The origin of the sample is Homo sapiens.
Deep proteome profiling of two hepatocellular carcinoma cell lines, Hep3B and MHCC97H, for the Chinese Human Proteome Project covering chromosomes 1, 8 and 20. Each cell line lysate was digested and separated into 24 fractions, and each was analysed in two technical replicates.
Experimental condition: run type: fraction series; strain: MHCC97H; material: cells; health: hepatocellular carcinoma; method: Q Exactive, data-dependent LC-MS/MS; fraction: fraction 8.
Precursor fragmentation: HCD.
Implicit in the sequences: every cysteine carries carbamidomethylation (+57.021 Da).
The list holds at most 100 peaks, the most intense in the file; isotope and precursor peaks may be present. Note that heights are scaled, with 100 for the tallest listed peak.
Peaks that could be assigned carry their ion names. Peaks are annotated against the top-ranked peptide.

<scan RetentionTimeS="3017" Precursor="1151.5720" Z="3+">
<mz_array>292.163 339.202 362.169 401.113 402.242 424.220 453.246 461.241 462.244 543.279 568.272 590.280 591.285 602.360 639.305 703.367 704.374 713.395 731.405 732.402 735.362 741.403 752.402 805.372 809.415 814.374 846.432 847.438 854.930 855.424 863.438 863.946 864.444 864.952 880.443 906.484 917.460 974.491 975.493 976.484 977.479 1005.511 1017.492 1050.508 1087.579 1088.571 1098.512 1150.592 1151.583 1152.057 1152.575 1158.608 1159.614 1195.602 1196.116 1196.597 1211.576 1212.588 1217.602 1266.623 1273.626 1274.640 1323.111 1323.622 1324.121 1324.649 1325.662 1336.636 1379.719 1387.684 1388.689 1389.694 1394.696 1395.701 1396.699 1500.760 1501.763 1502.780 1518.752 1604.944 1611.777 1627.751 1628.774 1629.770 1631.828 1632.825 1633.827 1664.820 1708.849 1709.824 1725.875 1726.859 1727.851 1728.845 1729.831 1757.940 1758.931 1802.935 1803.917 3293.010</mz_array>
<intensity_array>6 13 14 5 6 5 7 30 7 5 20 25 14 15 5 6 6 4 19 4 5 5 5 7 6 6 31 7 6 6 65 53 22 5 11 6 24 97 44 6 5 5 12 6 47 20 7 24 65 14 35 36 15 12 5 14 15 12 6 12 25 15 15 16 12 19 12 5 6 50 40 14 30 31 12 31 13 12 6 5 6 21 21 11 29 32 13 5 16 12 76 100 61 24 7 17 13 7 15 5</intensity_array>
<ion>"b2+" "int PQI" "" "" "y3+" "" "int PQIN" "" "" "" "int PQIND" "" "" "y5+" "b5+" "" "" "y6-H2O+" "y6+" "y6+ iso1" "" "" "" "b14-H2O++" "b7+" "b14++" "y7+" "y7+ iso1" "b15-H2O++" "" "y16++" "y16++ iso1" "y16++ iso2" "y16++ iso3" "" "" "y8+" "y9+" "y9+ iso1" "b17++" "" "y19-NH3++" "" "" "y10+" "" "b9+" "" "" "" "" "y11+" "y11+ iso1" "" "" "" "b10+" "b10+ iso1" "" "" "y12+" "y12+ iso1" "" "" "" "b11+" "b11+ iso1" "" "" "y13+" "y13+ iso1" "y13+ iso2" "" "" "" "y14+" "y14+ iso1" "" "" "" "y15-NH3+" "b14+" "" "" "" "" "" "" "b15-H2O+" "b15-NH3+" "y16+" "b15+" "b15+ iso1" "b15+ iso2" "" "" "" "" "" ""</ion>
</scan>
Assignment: YKYPSVACEILTSDVPQINDALGADESLLNR with an M+1 precursor (strong)
Mods: only the fixed ones
Intensity explained: 62%
Cleavages seen: 19 of 30
Protein: Serine/threonine-protein phosphatase 6 regulatory subunit 1 (PPP6R1, Q9UPN7)
Protein's organism: Homo sapiens
Precursor neutral mass: 3451.694 Da (M+1 peak)
Residues whose order the peaks leave open: Y1-K2, Y3-S5, V6-A7, C8-E9, T12-D14, P16-Q17, S27-L28, L29-R31